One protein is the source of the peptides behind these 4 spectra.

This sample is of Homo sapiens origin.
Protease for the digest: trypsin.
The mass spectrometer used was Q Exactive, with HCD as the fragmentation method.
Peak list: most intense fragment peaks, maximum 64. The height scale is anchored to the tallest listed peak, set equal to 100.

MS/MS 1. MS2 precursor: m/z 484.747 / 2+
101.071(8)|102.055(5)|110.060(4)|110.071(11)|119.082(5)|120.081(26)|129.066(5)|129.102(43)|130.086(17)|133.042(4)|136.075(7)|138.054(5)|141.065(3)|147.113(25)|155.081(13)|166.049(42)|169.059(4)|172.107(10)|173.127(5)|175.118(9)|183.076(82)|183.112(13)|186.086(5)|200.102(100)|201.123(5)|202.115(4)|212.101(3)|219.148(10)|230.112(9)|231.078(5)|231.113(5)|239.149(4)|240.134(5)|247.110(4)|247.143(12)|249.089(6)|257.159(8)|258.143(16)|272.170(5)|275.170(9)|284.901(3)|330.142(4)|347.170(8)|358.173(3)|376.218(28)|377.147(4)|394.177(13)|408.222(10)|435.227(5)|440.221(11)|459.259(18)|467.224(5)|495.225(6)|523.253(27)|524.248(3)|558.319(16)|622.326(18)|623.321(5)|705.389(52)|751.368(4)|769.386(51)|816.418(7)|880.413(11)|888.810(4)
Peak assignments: 147.11 -> y1+ +K, 275.17 -> y2+ +Q, 376.22 -> y3+ +T, 523.25 -> y4+ +M[+15.9949], 622.33 -> y5+ +V, 769.39 -> y6+ +F, 200.10 -> b2+ +AQ, 347.17 -> b3+ +F, 129.10 -> y1-H2O+, 130.09 -> y1-NH3+, 257.16 -> y2-H2O+, 258.14 -> y2-NH3+, 558.32 -> y5-CH4SO+, 705.39 -> y6-CH4SO+, 880.41 -> y7-NH3+, 440.22 -> y7-H2O++, 183.08 -> b2-NH3+, 330.14 -> b3-NH3+, 172.11 -> a2+, 212.10 -> int. TQ-H2O, 219.15 -> int. FV-CO, 230.11 -> int. TQ, 231.08 -> int. M[+15.9949]T-H2O, 247.11 -> int. VM[+15.9949], 247.14 -> int. FV, 249.09 -> int. M[+15.9949]T, 377.15 -> int. M[+15.9949]TQ, 394.18 -> int. FVM[+15.9949], 495.23 -> int. FVM[+15.9949]T, 101.07 -> imm(Q), 120.08 -> imm(F)
Top hit: AQFVM[+15.9949]TQK
Est. probability: 0.99

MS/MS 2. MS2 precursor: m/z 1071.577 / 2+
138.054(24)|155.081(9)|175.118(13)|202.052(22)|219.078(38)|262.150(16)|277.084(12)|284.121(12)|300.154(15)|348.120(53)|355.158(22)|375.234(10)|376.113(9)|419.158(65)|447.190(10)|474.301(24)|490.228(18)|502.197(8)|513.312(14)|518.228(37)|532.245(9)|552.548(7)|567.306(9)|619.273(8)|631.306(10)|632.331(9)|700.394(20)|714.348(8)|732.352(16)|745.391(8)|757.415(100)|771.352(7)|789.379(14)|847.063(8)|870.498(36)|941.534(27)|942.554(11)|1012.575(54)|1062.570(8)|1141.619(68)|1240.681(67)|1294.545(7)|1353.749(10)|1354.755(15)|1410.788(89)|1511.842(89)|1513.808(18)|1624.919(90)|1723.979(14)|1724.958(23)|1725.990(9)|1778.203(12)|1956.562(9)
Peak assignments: 175.12 -> y1+ +R, 262.15 -> y2+ +S, 375.23 -> y3+ +L, 474.30 -> y4+ +V, 700.39 -> y6+ +PE, 757.42 -> y7+ +G, 870.50 -> y8+ +L, 941.53 -> y9+ +A, 1012.58 -> y10+ +A, 1141.62 -> y11+ +E, 1240.68 -> y12+ +V, 1410.79 -> y14+ +GL, 1511.84 -> y15+ +T, 1624.92 -> y16+ +L, 1723.98 -> y17+ +V, 219.08 -> b2+ +AM[+15.9949], 348.12 -> b3+ +E, 419.16 -> b4+ +A, 518.23 -> b5+ +V, 631.31 -> b6+ +L, 732.35 -> b7+ +T, 789.38 -> b8+ +G, 155.08 -> b2-CH4SO+, 284.12 -> b3-CH4SO+, 355.16 -> b4-CH4SO+, 567.31 -> b6-CH4SO+, 714.35 -> b7-H2O+, 490.23 -> a5+, 1062.57 -> prec-H2O++, 277.08 -> int. M[+15.9949]E, 300.15 -> int. EAV, 447.19 -> int. M[+15.9949]EAV
Top hit: AM[+15.9949]EAVLTGLVEAALGPEVLSR
Est. probability: 0.99

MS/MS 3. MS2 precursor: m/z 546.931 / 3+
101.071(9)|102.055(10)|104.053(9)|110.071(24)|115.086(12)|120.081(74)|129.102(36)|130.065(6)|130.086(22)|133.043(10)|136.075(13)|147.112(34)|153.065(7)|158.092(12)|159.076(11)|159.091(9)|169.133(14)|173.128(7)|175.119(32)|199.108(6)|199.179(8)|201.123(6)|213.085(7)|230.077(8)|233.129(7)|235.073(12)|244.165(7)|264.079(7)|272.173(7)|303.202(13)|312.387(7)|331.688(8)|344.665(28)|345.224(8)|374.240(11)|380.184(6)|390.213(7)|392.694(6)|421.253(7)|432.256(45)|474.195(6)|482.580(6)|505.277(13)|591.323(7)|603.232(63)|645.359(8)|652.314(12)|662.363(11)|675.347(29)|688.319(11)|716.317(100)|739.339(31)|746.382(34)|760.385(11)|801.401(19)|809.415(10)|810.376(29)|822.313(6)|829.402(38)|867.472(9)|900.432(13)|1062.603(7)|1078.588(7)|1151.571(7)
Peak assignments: 147.11 -> y1+ +K, 303.20 -> y3+ +GV, 374.24 -> y4+ +A, 505.28 -> y5+ +M, 652.31 -> y6+ +M[+15.9949], 739.34 -> y7+ +S, 810.38 -> y8+ +A, 474.20 -> b4+, 603.23 -> b5+ +E, 716.32 -> b6+ +L, 829.40 -> b7+ +L, 900.43 -> b8+ +A, 129.10 -> y1-H2O+, 130.09 -> y1-NH3+, 675.35 -> y7-CH4SO+, 746.38 -> y8-CH4SO+, 688.32 -> a6+, 801.40 -> a7+, 102.06 -> imm(E), 104.05 -> imm(M)
Top hit: DSRDELLASM[+15.9949]MAGVK
Est. probability: 0.95
Probably mixed in: TPLHAAAFADNVSGLR/3 at m/z 547.29, with 175.12 -> y1+, 199.11 -> b2+, 345.22 -> y3+, 432.26 -> y4+, 591.32 -> b6+, 662.36 -> b7+

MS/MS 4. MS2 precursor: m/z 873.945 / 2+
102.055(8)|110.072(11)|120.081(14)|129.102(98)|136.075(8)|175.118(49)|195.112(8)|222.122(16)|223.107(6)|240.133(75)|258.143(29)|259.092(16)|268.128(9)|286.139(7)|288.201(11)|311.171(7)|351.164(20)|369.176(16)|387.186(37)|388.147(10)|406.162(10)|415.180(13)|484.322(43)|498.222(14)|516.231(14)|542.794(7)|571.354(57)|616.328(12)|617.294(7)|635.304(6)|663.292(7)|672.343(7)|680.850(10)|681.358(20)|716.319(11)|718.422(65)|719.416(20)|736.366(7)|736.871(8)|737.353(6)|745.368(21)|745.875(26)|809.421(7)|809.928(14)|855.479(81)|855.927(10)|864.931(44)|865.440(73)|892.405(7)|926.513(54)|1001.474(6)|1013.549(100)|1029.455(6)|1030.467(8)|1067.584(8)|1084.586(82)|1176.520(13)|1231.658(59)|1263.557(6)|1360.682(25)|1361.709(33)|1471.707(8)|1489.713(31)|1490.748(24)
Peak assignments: 175.12 -> y1+ +R, 288.20 -> y2+ +L, 484.32 -> y4+ +PV, 571.35 -> y5+ +S, 718.42 -> y6+ +F, 855.48 -> y7+ +H, 926.51 -> y8+ +A, 1013.55 -> y9+ +S, 1084.59 -> y10+ +A, 542.79 -> y10++, 1231.66 -> y11+ +F, 616.33 -> y11++, 1360.68 -> y12+ +E, 680.85 -> y12++, 1489.71 -> y13+ +E, 745.37 -> y13++, 809.42 -> y14++ +K, 258.14 -> b2+ +EK, 387.19 -> b3+ +E, 516.23 -> b4+ +E, 663.29 -> b5+ +F, 892.41 -> b8+ +ASA, 1029.46 -> b9+ +H, 1176.52 -> b10+ +F, 1263.56 -> b11+ +S, 672.34 -> y12-NH3++, 1471.71 -> y13-H2O+, 736.37 -> y13-H2O++, 240.13 -> b2-H2O+, 369.18 -> b3-H2O+, 498.22 -> b4-H2O+, 716.32 -> b6-H2O+, 102.06 -> a1+, 635.30 -> a5+, 864.93 -> prec-H2O++, 865.44 -> prec-NH3++, 259.09 -> int. EE, 110.07 -> imm(H), 120.08 -> imm(F), 736.87 -> y13-H2O++ isotope, 745.88 -> y13++ isotope, 809.93 -> y14++ isotope
Top hit: EKEEFASAHFSPVLR
Est. probability: 0.99

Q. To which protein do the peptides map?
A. Telomere length regulation protein TEL2 homolog (TELO2, Q9Y4R8).

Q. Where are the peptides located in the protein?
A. EKEEFASAHFSPVLR (50-64), AMEAVLTGLVEAALGPEVLSR (263-283), AQFVMTQK (295-302), DSRDELLASMMAGVK (378-392).

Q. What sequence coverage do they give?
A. Residue count: 59 covered of 837 total (7%).